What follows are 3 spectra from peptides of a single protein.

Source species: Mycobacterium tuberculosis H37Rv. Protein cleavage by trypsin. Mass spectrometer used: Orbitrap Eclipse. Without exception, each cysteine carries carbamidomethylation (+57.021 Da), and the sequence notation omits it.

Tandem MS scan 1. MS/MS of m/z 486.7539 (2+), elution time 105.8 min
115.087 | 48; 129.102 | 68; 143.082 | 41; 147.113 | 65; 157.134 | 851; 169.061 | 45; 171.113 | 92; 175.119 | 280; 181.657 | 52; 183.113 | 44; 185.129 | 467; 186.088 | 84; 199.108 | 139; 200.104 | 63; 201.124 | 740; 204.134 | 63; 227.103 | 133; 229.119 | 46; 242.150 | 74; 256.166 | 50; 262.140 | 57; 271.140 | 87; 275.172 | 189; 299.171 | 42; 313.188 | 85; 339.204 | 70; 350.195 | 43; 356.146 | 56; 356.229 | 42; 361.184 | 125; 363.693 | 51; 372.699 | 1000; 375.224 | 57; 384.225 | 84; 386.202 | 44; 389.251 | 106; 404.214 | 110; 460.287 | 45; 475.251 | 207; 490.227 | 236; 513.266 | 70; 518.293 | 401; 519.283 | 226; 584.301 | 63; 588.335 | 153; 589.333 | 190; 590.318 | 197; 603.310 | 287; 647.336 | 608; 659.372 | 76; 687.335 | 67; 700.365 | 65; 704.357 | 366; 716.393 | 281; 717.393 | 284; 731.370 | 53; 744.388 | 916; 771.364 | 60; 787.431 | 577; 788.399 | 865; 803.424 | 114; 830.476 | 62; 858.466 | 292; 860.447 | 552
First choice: DLPEETLR, probability 99%
Explained peaks: y1 at 175.12, a2 at 201.12, b2 at 229.12, internal-PEE at 356.15, y6-H2O^2+ at 363.69, y6^2+ at 372.70, y3 at 389.25, y4 at 518.29, y5 at 647.34, y6 at 744.39
Another precursor seems to contribute: IAAGALAEAGK (2+), giving y1 at 147.11, b2 at 185.13, y2 at 204.13, b3 at 256.17, y3 at 275.17, b4 at 313.19, b5 at 384.23, y4 at 404.21, y5 at 475.25, y6 at 588.34, y7 at 659.37, y8 at 716.39, y9 at 787.43, y10 at 858.47

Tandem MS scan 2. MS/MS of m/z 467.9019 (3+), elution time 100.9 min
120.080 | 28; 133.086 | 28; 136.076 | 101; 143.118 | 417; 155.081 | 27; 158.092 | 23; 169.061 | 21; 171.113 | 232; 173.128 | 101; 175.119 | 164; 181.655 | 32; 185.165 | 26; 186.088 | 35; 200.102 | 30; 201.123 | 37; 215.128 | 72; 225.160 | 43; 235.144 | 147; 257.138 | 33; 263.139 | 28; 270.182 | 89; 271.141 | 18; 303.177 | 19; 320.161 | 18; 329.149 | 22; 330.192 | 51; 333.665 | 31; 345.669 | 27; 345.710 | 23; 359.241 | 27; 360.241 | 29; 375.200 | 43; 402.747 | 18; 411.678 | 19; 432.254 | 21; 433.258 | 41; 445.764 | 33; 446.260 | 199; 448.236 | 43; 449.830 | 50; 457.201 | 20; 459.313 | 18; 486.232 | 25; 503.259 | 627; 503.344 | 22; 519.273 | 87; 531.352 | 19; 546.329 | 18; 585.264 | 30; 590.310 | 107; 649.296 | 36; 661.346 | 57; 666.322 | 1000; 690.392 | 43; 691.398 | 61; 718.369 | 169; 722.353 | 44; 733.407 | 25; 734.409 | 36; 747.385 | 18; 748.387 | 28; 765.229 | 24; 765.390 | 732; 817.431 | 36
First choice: GQEAAQVGAAACLR, probability 99%
Explained peaks: a2 at 158.09, b2-NH3 at 169.06, y1 at 175.12, b2 at 186.09, internal-GAA at 200.10, internal-AAQ at 271.14, internal-QEA at 329.15, y3 at 448.24, b5 at 457.20, y4 at 519.27, b6 at 585.26, y5 at 590.31, y6 at 661.35, b7-H2O at 666.32, y7 at 718.37, y8 at 817.43

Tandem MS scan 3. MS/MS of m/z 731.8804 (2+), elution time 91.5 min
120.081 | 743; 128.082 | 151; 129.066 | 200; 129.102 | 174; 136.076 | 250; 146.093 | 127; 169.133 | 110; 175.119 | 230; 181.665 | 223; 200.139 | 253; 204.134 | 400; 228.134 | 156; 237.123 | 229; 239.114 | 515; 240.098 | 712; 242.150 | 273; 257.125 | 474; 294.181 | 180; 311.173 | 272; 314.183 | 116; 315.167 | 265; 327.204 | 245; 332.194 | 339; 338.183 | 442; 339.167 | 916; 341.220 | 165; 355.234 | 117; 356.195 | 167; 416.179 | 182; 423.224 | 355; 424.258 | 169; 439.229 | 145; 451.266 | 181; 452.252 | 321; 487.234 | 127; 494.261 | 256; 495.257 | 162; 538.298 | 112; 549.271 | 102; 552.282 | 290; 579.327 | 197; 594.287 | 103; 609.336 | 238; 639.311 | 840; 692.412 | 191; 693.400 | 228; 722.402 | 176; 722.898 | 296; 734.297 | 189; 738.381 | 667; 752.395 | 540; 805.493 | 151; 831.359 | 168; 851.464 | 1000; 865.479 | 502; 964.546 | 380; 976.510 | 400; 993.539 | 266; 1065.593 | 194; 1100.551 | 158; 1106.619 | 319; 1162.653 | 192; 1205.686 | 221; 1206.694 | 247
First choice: AGDGPTLIEAVTYR, probability 99%
Explained peaks: b2 at 129.07, immonium Y at 136.08, y1 at 175.12, y2 at 338.18, y3 at 439.23, y4 at 538.30, b7-H2O at 594.29, y5 at 609.34, y6 at 738.38, y7 at 851.46, y8 at 964.55, y9 at 1065.59, y10 at 1162.65
Another precursor seems to contribute: QQVIQLLSGYQGK (2+), giving y2 at 204.13, b2 at 257.13, y3 at 332.19, b3 at 356.20, y4 at 495.26, y5 at 552.28, y6 at 639.31, y7 at 752.40, y8 at 865.48, y9 at 993.54, y10 at 1106.62, y11 at 1205.69

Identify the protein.
3-methyl-2-oxobutanoate dehydrogenase subunit alpha (bkdA, P9WIS3).

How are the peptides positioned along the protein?
DLPEETLR (38-45), GQEAAQVGAAACLR (78-91), AGDGPTLIEAVTYR (252-265).

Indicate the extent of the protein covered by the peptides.
36 of 367 residues covered (10%).